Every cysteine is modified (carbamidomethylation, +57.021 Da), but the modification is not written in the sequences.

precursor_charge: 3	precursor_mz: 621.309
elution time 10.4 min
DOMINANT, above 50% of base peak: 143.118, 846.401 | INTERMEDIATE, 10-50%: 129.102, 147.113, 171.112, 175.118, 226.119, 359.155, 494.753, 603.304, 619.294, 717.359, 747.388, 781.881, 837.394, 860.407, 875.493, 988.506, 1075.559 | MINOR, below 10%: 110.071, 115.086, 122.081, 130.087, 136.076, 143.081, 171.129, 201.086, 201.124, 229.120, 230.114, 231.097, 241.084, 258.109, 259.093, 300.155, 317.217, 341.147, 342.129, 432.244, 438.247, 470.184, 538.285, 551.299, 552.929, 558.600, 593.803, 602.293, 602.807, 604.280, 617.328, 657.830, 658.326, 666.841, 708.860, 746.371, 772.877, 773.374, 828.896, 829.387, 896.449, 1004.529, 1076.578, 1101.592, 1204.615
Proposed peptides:
- AVEETQEAEKKGQCVR, 99%
Modified residues: only the fixed ones | Chemical formula: C75H128N24O29S | Monoisotopic mass: 1860.9000 Da | Intensity explained: 70% | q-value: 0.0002 | Order not fixed by the main ion series: A1-V2, G12-V15
Interpreted peaks: 143.118 = a(2); 846.401 = y(14)(2+); 171.112 = b(2); 359.155 = int(ETQ); 619.294 = y(5); 781.881 = y(13)(2+); 837.394 = y(14)-H2O(2+); 717.359 = y(12)(2+); 747.388 = y(6); 175.118 = y(1); 875.493 = y(7); 1075.559 = y(9); 603.304 = y(10)(2+)+i; 658.326 = y(11)-NH3(2+); 538.285 = y(9)(2+); 1004.529 = y(8); 773.374 = y(13)-NH3(2+); 602.807 = y(10)(2+); 666.841 = y(11)(2+); 1204.615 = y(10); 772.877 = y(13)-H2O(2+); 230.114 = int(TQ); 201.124 = int(VE-CO); 229.120 = int(VE); 259.093 = int(EE); 231.097 = int(ET); 300.155 = b(3); 438.247 = y(7)(2+); 593.803 = y(10)-H2O(2+); 657.830 = y(11)-H2O(2+); 258.109 = int(QE); 341.147 = int(ETQ-H2O); 201.086 = int(EA)

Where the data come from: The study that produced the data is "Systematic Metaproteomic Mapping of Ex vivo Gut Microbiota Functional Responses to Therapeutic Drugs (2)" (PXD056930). Experimental condition: organism: human gut metagenome; material: feces (ex vivo cultured gut microbiota). Protein cleavage by trypsin. Tandem mass spectra were obtained on Orbitrap Exploris 480 by means of HCD fragmentation.